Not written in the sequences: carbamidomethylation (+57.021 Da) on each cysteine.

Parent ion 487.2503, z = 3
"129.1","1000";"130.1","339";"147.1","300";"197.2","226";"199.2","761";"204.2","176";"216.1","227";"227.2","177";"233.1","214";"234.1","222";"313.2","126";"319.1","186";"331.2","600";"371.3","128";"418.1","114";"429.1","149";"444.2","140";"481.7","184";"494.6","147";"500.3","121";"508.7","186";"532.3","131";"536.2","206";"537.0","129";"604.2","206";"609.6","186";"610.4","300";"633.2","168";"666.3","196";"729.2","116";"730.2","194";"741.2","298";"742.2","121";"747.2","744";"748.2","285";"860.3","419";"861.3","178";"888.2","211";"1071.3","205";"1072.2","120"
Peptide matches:
1. KLFSNEHCLPSK | 99%
Modifications: only the fixed ones | Elemental formula: C64H102N18O19S | Theoretical neutral mass: 1458.7289 Da | Error: +0.1 ppm | Share of listed intensity explained: 46% | Bond coverage: 9 of 11 | Stretches of unproven order: S4-E6
Fragment assignments: 129.1 -> y1-H2O | 147.1 -> y1 | 216.1 -> y2-H2O | 234.1 -> y2 | 313.2 -> y3-H2O | 331.2 -> y3 | 371.3 -> y6 2+ or b3-H2O | 429.1 -> b7 2+ | 444.2 -> y4 | 508.7 -> b8 2+ | 536.2 -> y9 2+ | 604.2 -> y5 | 609.6 -> y10 2+ | 666.3 -> y11 2+ | 741.2 -> y6 | 742.2 -> y6 M+1 | 1071.3 -> y9 | 1072.2 -> y9 M+1

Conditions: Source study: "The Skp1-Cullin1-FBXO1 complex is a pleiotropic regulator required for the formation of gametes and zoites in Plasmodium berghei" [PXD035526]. The sample originates from Plasmodium berghei anka. The fragment scans are low resolution (about ±0.5 m/z).